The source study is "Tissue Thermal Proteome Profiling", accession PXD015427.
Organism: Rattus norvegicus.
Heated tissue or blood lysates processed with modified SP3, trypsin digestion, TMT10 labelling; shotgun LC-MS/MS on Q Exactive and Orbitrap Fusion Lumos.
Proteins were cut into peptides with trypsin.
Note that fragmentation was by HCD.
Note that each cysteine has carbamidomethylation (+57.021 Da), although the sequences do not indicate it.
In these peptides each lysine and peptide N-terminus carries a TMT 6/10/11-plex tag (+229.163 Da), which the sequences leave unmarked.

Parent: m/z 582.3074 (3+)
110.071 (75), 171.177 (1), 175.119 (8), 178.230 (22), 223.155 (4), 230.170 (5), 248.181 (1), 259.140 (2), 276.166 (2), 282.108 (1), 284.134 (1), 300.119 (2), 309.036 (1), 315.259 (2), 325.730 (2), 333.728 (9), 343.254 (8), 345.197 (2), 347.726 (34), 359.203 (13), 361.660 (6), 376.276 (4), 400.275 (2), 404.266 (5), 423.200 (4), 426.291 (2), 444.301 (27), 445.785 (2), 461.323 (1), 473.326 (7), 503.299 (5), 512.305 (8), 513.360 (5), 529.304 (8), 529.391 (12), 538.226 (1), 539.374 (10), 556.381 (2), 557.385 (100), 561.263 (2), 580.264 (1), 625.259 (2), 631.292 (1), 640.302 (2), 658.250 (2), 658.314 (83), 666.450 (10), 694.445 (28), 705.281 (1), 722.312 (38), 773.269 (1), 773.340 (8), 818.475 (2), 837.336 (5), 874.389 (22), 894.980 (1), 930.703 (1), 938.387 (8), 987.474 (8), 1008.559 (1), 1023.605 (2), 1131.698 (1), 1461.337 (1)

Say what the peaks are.
175.119 [y1+], 276.166 [y2+], 423.200 [y3+], 538.226 [y4+], 625.259 [y5+], 722.312 [y6+], 361.660 [y6++], 837.336 [y7+], 938.387 [y8+], 343.254 [b1+], 444.301 [b2+], 557.385 [b3+], 694.445 [b4+], 347.726 [b4++], 404.266 [b5++], 1023.605 [b7+], 512.305 [b7++], 259.140 [y2-NH3+], 359.203 [y3-CH4SO+], 561.263 [y5-CH4SO+], 658.314 [y6-CH4SO+], 705.281 [y6-NH3+], 773.340 [y7-CH4SO+], 874.389 [y8-CH4SO+], 987.474 [y9-CH4SO+], 426.291 [b2-H2O+], 539.374 [b3-H2O+], 445.785 [b6-H2O++], 503.299 [b7-H2O++], 315.259 [a1+], 529.391 [a3+], 666.450 [a4+], 282.108 [internal-DPS-H2O], 300.119 [internal-DPS], 110.071 [immonium H], 230.170 [whole tag]

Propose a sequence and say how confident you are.
ITLHITDPSDM(ox)TR [99%]

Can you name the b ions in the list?
b1, b2, b3, b4, b5 and b7.

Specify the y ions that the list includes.
y1, y2, y3, y4, y5, y6, y7 and y8.